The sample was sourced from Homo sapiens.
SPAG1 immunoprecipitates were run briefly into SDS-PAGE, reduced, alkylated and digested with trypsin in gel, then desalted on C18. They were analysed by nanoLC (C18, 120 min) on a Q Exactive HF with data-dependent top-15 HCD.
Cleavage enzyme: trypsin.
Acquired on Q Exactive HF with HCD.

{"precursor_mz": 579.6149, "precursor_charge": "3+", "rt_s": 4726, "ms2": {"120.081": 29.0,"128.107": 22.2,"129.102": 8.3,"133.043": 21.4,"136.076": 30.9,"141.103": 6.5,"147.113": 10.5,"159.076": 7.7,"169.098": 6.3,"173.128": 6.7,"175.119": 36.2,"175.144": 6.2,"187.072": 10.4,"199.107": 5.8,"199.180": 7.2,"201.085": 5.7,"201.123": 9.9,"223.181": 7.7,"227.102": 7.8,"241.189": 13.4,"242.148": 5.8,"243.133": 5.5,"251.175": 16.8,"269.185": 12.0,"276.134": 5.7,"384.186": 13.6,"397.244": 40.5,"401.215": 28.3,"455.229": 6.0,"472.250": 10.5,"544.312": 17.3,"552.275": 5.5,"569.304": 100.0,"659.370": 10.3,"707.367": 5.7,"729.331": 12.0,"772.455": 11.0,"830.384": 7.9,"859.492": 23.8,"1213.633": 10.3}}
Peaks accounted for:
| m/z | ion |
|---|---|
| 175.119 | y1 |
| 401.215 | y3 |
| 472.250 | y4 |
| 569.304 | y5 |
| 729.331 | y6 |
| 830.384 | y7 |
| 269.185 | b2 |
| 397.244 | b3 |
| 544.312 | b4 |
| 707.367 | b5 |
| 384.186 | y3-NH3 |
| 455.229 | y4-NH3 |
| 552.275 | y5-NH3 |
| 251.175 | b2-H2O |
| 128.107 | a1 |
| 241.189 | a2 |
| 141.103 | int(PA-CO) |
| 169.098 | int(PA) |
| 199.107 | int(PE-CO) |
| 201.085 | int(AE) |
| 227.102 | int(PE) |
| 242.148 | int(LQ) |
| 276.134 | int(QF) |
| 120.081 | immonium F |
| 133.043 | immonium C(cam) |
| 136.076 | immonium Y |
Assignment: [+42.0106]-LLQFYAETC[+57.0215]PAPER (90%)
Elemental formula: C78H117N19O24S
Error: -0.6 ppm
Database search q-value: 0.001
Species: Homo sapiens